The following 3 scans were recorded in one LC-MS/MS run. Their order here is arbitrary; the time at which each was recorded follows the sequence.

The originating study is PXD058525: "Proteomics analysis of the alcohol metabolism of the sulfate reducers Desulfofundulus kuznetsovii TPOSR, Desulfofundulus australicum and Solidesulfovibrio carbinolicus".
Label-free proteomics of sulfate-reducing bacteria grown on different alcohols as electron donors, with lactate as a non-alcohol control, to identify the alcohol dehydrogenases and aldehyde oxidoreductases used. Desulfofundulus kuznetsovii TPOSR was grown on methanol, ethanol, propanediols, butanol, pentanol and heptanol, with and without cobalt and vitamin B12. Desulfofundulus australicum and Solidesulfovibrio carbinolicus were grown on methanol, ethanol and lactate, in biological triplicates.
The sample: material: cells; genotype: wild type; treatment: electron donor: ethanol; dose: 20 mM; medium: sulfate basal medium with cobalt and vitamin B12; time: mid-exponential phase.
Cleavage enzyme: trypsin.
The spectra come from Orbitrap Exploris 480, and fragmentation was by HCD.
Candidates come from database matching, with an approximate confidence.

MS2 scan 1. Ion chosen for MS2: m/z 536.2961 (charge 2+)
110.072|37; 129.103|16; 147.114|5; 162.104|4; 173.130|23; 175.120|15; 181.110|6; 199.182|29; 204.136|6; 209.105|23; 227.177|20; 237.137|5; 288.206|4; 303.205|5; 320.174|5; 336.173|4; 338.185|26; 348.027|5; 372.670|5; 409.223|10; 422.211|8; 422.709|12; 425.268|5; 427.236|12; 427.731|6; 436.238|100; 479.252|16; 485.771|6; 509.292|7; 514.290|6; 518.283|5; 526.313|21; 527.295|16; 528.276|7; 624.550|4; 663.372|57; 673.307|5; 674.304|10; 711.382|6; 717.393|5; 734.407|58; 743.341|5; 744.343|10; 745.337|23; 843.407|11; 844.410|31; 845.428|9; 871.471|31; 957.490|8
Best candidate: TVHAHTHLR
P(correct): 99%
Matched peaks:
immonium H	110.072
a2+	173.130
y1+	175.120
int(HA-CO)	181.110
int(HA)	209.105
int(VH)	237.137
y2+	288.206
b3-H2O+	320.174
b3+	338.185
b4+	409.223
y3+	425.268
y7-H2O++	427.236
y7-NH3++	427.731
y7++	436.238
y8++	485.771
y4-NH3+	509.292
y4+	526.313
precursor-H2O++	527.295
b5-H2O+	528.276
y5+	663.372
y6-NH3+	717.393
y6+	734.407
y7+	871.471
RT (min): 7.0

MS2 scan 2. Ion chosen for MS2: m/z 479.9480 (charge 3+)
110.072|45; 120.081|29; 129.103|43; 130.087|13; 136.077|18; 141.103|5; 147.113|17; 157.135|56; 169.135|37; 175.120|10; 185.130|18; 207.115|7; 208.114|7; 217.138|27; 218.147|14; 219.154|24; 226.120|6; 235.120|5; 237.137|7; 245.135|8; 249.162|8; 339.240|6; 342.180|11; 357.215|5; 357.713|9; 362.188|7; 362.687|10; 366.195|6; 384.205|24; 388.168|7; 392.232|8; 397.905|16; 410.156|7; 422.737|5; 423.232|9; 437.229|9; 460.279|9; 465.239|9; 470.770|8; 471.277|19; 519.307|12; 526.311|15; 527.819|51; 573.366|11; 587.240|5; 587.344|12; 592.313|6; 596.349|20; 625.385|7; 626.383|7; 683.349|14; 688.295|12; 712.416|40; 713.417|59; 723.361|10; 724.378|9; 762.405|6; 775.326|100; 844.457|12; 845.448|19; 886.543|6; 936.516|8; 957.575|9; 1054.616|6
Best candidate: FVHPAANKIEIAK
P(correct): 99%
Matched peaks:
immonium H	110.072
immonium F	120.081
y1-H2O+	129.103
y1-NH3+	130.087
y1+	147.113
y2+	218.147
a2+	219.154
b3-H2O+	366.195
b3+	384.205
y4+	460.279
y10-NH3++	519.307
y10++	527.819
y5+	573.366
y11-H2O++	587.344
y11++	596.349
y8+	886.543
y9+	957.575
y10+	1054.616
RT (min): 13.5

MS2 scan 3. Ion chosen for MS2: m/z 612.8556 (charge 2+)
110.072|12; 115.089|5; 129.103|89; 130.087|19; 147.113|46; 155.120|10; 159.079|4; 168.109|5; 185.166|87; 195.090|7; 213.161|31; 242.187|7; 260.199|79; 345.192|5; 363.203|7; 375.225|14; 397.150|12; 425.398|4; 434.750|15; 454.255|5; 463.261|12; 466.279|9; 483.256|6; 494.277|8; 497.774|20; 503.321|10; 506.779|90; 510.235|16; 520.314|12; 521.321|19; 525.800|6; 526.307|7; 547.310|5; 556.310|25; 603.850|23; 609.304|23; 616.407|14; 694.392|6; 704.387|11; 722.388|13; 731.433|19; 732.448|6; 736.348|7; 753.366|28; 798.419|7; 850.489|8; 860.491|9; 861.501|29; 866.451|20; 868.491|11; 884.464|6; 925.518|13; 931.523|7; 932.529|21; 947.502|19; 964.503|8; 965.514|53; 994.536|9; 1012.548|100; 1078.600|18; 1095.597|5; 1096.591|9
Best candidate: LVSGHDLKDLK
P(correct): 99%
Matched peaks:
immonium H	110.072
y1-H2O+	129.103
y1-NH3+	130.087
y1+	147.113
a2+	185.166
int(GH)	195.090
b2+	213.161
y2-H2O+	242.187
y2+	260.199
y3+	375.225
int(SGHD)	397.150
y7++	434.750
y8-H2O++	454.255
y8++	463.261
a5+	466.279
b9++	483.256
b5+	494.277
y9-H2O++	497.774
y4+	503.321
y9++	506.779
y10-H2O++	547.310
y10++	556.310
precursor-H2O++	603.850
b6+	609.304
y5+	616.407
a7+	694.392
b7-H2O+	704.387
b7+	722.388
y6+	731.433
b8+	850.489
y7+	868.491
y8+	925.518
b9-H2O+	947.502
b9+	965.514
y9-H2O+	994.536
y9+	1012.548
b10+	1078.600
RT (min): 18.8